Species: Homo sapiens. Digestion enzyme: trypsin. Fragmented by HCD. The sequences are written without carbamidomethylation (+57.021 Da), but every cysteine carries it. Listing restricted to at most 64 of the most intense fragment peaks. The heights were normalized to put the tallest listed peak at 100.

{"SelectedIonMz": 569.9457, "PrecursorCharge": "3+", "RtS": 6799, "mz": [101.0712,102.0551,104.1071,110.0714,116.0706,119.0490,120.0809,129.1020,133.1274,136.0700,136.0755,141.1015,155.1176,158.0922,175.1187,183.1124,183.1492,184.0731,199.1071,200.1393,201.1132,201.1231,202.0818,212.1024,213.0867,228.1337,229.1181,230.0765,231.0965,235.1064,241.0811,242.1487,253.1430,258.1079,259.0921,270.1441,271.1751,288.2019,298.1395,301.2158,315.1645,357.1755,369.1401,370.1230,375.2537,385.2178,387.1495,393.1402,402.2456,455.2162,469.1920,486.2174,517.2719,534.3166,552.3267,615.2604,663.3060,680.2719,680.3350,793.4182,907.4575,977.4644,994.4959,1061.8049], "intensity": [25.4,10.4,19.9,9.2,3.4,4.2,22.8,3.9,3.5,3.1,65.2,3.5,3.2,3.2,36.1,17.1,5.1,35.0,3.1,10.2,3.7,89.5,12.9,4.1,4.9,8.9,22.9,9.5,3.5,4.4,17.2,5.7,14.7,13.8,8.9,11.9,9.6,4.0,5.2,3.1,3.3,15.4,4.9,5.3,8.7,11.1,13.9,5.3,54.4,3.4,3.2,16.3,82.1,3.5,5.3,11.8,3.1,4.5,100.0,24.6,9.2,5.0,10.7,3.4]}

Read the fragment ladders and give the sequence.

Precursor neutral mass is 1706.815 Da (m/z 569.9457, charge state 3+).

y ions read from the C-terminal end; the starting point is water plus a proton (19.018):
y1 175.1187: +156.1009 = R
y2 288.2019: +113.0832 = L/I
y3 402.2456: +114.0437 = N
y4 517.2719: +115.0263 = tentatively D
y5 680.3350: +163.0631 = Y
y6 793.4182: +113.0832 = L/I
y7 907.4575: +114.0393 = N
y8 994.4959: +87.0384 = S
End of the y ladder to MH+: 713.33 = an unread stretch

b ladder, starting at 1.007 for a proton, read from the N-terminus:
b2 229.1181: +228.1108 = a mass that would fit D + L/I, or E + V, or M + P
b3 357.1755: +128.0574 = Q
b4 486.2174: +129.0419 = E
b5 615.2604: +129.0430 = E

From b 615.2604, y 994.4959 and the neutral mass: 99.07 = V

Together the steps give [gap 228.1108]QEEVSNLY[gap 115.0263]NLR, with each open stretch written as its mass. Any L could be I.

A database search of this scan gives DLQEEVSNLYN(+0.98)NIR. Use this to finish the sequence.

Gap 228.1108 -> DL (228.111)
Gap 115.0263 -> N(+0.98) (115.027)
Its calculated mass is 1706.811 Da, and the precursor gives 1706.815.

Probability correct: 99%
Ion assignments: 680.3350: y5, 201.1231: a2, 517.2719: y4, 136.0755: Y immonium, 402.2456: y3, 175.1187: y1, 184.0731: int SN-H2O, 101.0712: Q immonium, 793.4182: y6, 229.1181: b2, 241.0811: int EE-H2O, 486.2174: b4, 357.1755: b3, 387.1495: int QEE, 258.1079: int QE, 202.0818: int SN, 615.2604: b5, 385.2178: y3-NH3, 994.4959: y8, 102.0551: E immonium, 200.1393: int NL-CO, 271.1751: y2-NH3, 230.0765: int N(+0.98)N, 907.4575: y7, 228.1337: int NL, 259.0921: int EE, 242.1487: int LQ, 393.1402: int YN(+0.98)N, 977.4644: y8-NH3, 369.1401: int QEE-H2O, 288.2019: y2, 231.0965: int EE-CO, 315.1645: int SNL, 158.0922: y1-NH3, 469.1920: b4-NH3, 663.3060: y5-NH3